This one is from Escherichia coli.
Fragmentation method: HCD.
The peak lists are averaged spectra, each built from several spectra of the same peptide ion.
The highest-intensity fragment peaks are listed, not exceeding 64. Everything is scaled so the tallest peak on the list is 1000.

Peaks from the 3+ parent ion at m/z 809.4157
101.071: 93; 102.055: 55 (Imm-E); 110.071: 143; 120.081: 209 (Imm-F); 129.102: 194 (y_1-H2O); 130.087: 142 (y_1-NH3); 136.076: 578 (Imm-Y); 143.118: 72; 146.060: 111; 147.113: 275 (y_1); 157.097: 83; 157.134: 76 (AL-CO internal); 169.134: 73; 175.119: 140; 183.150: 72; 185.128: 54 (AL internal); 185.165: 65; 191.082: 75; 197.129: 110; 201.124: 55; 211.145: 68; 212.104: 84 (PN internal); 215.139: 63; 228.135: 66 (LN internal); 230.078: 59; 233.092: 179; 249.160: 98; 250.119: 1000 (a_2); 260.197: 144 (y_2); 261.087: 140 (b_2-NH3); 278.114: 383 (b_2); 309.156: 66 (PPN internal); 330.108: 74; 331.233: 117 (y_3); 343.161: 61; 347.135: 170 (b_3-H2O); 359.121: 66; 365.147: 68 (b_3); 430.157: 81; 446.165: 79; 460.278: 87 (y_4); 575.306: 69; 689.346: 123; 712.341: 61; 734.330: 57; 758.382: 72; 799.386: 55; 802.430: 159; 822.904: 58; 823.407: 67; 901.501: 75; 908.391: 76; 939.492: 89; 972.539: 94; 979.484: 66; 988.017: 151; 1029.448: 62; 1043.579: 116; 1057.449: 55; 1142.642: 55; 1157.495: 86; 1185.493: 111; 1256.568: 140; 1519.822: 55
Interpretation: NYSSPPNFGAKVVAAVLNDEALK, carrying a sodium ion in place of a proton (+21.982 Da) at an undetermined site (good, 90%)